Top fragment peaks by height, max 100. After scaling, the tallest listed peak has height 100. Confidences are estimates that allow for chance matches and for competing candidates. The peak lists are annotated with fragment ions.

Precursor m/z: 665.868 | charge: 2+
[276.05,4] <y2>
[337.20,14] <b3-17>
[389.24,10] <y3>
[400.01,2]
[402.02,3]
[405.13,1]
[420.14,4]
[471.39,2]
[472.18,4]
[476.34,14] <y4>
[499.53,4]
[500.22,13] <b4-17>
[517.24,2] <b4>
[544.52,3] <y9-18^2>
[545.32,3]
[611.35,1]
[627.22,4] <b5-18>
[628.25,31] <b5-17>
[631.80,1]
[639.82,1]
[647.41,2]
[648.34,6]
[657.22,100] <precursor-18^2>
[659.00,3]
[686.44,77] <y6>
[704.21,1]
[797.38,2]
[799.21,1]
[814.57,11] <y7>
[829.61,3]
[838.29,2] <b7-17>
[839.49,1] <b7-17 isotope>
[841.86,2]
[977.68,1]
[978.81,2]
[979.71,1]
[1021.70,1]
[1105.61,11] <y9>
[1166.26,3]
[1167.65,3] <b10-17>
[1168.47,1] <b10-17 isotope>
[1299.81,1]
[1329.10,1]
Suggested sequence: QPQYQPLSLEK (99%)
Modifications: none | Monoisotopic mass: 1329.6929 Da | Backbone bonds with an ion: 6 of 10 | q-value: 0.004 | Protein match: ATP synthase subunit alpha (atpA, A0A975BXY0) | Protein positions: 431-441 | Species: Desulfonema magnum | Neutral mass: 1329.721 Da

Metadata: Sample: Desulfonema magnum str. Montpellier. Protein cleavage by trypsin. MS used: Bruker Daltonics amaZon series. Fragment m/z values are accurate only to about 0.5.